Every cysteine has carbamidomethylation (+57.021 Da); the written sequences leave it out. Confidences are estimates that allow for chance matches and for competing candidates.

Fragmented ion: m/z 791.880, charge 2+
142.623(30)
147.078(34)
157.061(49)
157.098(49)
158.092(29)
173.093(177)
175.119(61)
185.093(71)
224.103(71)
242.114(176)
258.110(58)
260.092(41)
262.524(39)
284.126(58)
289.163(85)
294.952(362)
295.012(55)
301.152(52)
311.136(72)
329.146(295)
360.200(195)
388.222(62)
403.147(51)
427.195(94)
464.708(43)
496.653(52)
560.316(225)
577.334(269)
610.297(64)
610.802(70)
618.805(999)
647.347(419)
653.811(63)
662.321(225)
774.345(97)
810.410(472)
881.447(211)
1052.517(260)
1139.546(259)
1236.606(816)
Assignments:
157.098	SP-CO internal
158.092	y1-NH3
173.093	b2
175.119	y1
185.093	SP internal
242.114	b3-H2O
289.163	y2
329.146	b4-H2O
360.200	y3
427.195	PSGNA internal
560.316	y5
610.297	y12-NH3^2
610.802	y12-NH3^2 iso1
618.805	y12^2
647.347	y6
653.811	y13-NH3^2
662.321	y13^2
810.410	y7
881.447	y8
1052.517	y10
1139.546	y11
1236.606	y12
Candidate: ATSSPSGNAYSSLANR
Chance of being right: 0.99
Lower-ranked matches: -
Modified residues: none
Theoretical neutral mass: 1581.7383 Da
Matched intensity: 78%
Bond coverage: 12 of 15
From protein: Aryl hydrocarbon receptor nuclear translocator 2 (ARNT2, Q9HBZ2)
Observed mass: 1581.745 Da
Residues whose order the peaks leave open: A1-T2, G7-N8, S12-L13

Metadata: This sample is of Homo sapiens origin. How were the ions fragmented? By HCD.